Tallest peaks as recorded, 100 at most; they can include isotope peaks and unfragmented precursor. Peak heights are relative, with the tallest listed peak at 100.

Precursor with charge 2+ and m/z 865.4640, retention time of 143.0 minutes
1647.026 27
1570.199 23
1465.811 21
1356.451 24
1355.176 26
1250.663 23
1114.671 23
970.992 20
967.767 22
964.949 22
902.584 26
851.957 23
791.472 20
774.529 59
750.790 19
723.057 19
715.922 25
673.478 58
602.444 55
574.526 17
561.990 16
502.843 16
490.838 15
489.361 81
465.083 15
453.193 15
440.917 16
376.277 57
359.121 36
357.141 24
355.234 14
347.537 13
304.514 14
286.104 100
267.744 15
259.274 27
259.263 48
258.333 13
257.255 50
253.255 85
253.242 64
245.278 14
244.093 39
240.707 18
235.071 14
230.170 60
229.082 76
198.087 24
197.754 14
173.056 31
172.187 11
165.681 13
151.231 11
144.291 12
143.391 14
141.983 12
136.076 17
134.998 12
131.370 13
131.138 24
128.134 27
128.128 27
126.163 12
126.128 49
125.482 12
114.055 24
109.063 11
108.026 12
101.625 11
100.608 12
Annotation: 376.277 y1; 489.361 y2; 602.444 y3; 673.478 y4; 774.529 y5; 902.584 y6; 114.055 b1; 229.082 b2; 286.104 b3; 357.141 b4; 244.093 internal DGA; 359.121 internal NED; 230.170 tag ion; 126.128 tag reporter; 128.128 tag reporter; 128.134 tag reporter; 131.138 tag reporter
Candidate: [Acetyl]-ADGANEDLQTAILK[TMT6plex]
Est. probability: 0.99
Runners-up: none found
Molecular formula: C71[13C]4H125N18[15N]O27 | Precursor error: +2.2 ppm | Intensity explained: 43% | Cleavages seen: 10 of 13 | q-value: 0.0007 | Protein: Uncharacterized protein (MGAL_10B022156, A0A8B6FD77)

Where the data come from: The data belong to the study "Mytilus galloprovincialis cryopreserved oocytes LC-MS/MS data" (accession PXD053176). Species: Mytilus galloprovincialis. Sample details: material: oocytes; multiplexed conditions: seawater control, DMSO 1.5 M, ethylene glycol 1.5 M, each cryoprotectant with flash freezing or monitored slow freezing; fraction: 1. The proteins underwent trypsin digestion. Spectra were acquired on LTQ Orbitrap Elite.